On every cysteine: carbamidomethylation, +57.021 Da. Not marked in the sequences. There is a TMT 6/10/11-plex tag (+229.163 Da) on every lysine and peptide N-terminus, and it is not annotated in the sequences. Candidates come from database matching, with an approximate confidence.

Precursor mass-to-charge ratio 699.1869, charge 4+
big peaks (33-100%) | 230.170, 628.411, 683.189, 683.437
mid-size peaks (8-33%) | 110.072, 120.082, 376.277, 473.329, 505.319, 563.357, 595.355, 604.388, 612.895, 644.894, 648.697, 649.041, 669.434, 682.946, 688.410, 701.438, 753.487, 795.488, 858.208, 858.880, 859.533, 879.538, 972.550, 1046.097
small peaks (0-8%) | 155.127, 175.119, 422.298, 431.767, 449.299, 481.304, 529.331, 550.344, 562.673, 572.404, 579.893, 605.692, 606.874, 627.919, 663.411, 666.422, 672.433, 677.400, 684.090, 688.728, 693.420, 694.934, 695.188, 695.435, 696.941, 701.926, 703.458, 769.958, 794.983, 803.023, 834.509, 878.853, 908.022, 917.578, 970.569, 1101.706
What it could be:
- KQM(ox)VIDVLHPGKATVPK, very high
Mods: oxidation on M3 | Molecular formula: C116[13C]16H225N27[15N]4O31S | Precursor mass error: +2.3 ppm | Cleavages seen: 11 of 16 | Taxon: Mus musculus | Measured neutral mass: 2792.718 Da
Peaks accounted for: 110.072 immonium H | 230.170 whole tag | 376.277 y1 | 431.767 b3²⁺ | 473.329 y2 | 481.304 b4²⁺ | 529.331 b5-NH3²⁺ | 572.404 y3 | 579.893 y7²⁺ | 595.355 b6²⁺ | 628.411 y8²⁺ | 644.894 b7²⁺ | 683.189 p-CH4SO⁴⁺ | 683.437 p-CH4SO⁴⁺+i | 684.090 b12³⁺ | 694.934 p-NH3⁴⁺ | 695.188 p-NH3⁴⁺+i | 695.435 p-NH3⁴⁺+2i | 696.941 y9²⁺ | 701.438 b8²⁺ | 753.487 y10²⁺ | 769.958 b9²⁺ | 803.023 y11²⁺

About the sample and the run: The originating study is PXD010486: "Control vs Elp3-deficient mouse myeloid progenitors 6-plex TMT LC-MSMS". The sample comes from Mus musculus. The study asks how loss of the tRNA-modifying Elongator subunit Elp3 changes the proteome of mouse bone marrow myeloid progenitors. Three pooled control (Elp3fl/fl) and three Elp3-deficient (Elp3fl/fl vav-iCre) samples were labelled with TMT 6-plex, combined and analysed together. Sample details: material: bone marrow myeloid progenitor cells (Lineage- Sca1- Kit+); genotypes mixed: control (Elp3 floxed) and Elp3-deficient (Elp3 floxed vav-iCre), 3 each. Digest: trypsin. Note that the instrument was Q Exactive.